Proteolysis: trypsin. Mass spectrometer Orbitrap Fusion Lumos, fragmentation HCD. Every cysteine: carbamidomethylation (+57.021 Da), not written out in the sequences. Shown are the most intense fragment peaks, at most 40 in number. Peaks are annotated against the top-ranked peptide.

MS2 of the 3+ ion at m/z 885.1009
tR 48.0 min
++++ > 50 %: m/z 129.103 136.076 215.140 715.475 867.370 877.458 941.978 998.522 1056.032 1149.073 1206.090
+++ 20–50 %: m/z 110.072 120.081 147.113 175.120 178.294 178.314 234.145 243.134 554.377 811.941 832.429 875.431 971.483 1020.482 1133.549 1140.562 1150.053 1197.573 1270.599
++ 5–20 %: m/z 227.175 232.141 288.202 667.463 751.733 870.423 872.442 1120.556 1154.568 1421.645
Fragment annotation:
y1	175.120
y13²⁺	811.941
y14²⁺	877.458
y15²⁺	941.978
y16²⁺	998.522
y17²⁺	1056.032
y18²⁺	1120.556
y19²⁺	1149.073
y20²⁺	1206.090
y21²⁺	1270.599
b2	243.134
y19-NH3²⁺	1140.562
y20-NH3²⁺	1197.573
a2	215.140
immonium H	110.072
Proposed peptides:
#1 LENGEDLEMTIQLREEIAEQHR	probable
PTMs: none | Precursor mass error: -0.2 ppm | Explained intensity: 50% | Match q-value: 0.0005 | Stretches of unproven order: T10-H21